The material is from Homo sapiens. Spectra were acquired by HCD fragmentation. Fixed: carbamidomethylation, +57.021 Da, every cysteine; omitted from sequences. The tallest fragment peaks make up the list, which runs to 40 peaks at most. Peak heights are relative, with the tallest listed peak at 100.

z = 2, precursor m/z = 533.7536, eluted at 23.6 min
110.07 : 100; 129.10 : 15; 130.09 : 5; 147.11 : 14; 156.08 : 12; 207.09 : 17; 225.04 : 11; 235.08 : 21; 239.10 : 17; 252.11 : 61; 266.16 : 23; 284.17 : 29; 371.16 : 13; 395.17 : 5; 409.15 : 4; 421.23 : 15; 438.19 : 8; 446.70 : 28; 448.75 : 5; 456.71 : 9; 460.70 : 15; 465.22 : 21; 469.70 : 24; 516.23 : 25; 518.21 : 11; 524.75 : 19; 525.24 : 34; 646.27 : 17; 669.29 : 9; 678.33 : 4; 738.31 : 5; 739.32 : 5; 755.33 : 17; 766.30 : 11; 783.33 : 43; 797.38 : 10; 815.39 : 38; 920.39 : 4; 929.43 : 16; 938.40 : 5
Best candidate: HNHEQHHK - almost certain, 99%
PTMs: none
Precursor mass error: +6.9 ppm
Backbone bonds with an ion: 7 of 7
Protein: Procollagen-lysine,2-oxoglutarate 5-dioxygenase 1 (PLOD1, Q02809)
Peak assignments:
y1	147.11
y2	284.17
y3	421.23
y5	678.33
y6	815.39
y7	929.43
y7^2+	465.22
b2	252.11
b4	518.21
b5	646.27
b6	783.33
b7	920.39
b7^2+	460.70
y1-H2O	129.10
y1-NH3	130.09
y2-H2O	266.16
y6-H2O	797.38
y7-NH3^2+	456.71
b2-NH3	235.08
b3-H2O	371.16
b6-NH3	766.30
a6	755.33
prec-H2O^2+	524.75
prec-NH3^2+	525.24
internal HEQ	395.17
immonium H	110.07